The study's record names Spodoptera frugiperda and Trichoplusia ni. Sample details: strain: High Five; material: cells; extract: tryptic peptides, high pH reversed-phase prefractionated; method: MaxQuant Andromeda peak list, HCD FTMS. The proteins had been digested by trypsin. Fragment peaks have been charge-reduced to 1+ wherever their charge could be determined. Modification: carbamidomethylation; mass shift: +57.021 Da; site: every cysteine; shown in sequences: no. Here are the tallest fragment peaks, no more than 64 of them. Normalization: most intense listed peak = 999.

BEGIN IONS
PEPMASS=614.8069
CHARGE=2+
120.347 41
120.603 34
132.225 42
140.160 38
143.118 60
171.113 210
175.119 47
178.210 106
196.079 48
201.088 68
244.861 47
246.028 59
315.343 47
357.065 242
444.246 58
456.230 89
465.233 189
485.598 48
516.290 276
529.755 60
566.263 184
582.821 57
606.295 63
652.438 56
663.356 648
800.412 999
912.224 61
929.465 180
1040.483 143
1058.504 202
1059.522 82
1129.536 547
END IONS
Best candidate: VAEEHFNNLR
Posterior probability: 99%
Mass error: -0.3 ppm
Explained intensity: 79%
Bond coverage: 7 of 9
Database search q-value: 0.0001
From protein: Vinculin (LOC113497872, A0A7E5VYM8)
Position in protein: 580-589
Order not shown by the fragments: N7-L9
Identified fragments: 143.118 -> a2; 171.113 -> b2; 175.119 -> y1; 201.088 -> internal AE; 456.230 -> y7-H2O^2+; 465.233 -> y7^2+; 516.290 -> y4; 529.755 -> y8^2+; 566.263 -> b5; 606.295 -> prec-NH3^2+; 663.356 -> y5; 800.412 -> y6; 929.465 -> y7; 1040.483 -> y8-H2O; 1058.504 -> y8; 1129.536 -> y9